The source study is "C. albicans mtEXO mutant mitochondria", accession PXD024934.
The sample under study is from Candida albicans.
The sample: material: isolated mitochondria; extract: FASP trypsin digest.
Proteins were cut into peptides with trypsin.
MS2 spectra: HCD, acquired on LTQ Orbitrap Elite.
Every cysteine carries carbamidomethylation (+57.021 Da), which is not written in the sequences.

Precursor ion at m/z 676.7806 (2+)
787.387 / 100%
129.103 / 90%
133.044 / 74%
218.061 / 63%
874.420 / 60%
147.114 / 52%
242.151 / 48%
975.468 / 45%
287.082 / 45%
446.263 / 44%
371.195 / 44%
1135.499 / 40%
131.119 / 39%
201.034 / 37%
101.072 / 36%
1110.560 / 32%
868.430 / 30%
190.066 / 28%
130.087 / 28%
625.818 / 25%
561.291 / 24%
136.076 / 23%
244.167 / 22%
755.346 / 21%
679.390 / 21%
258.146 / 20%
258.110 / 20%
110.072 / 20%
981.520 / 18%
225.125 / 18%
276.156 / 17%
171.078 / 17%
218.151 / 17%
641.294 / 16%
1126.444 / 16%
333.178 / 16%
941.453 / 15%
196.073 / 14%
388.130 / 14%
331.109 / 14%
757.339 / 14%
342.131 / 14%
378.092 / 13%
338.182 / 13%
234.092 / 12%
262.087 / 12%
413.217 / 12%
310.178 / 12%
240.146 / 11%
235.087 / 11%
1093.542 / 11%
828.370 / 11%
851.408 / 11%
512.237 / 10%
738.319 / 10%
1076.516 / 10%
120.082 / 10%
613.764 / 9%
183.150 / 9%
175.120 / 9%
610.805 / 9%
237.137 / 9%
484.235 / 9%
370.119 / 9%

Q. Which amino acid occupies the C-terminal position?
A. K (lysine).

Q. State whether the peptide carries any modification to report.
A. No modification to report.

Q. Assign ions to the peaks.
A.
  147.114 y1
  276.156 y2
  446.263 y4
  561.291 y5
  787.387 y7
  874.420 y8
  975.468 y9
  1135.499 y10
  218.061 b2
  378.092 b3
  129.103 y1-H2O
  130.087 y1-NH3
  258.146 y2-H2O
  190.066 a2
  342.131 internal PED
  512.237 internal PEDGL
  133.044 immonium C(cam)

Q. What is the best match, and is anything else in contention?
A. GCCTSPEDGLEK (0.99)

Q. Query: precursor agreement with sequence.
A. Computed m/z 676.7765, giving +6.1 ppm error.

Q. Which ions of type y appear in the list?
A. y1, y2, y4, y5, y7, y8, y9 and y10.

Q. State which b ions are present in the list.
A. b2 and b3.

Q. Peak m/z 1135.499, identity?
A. The peak at m/z 1135.499 is the ion y10, which here means the last 10 residues (CTSPEDGLEK), charge 1+.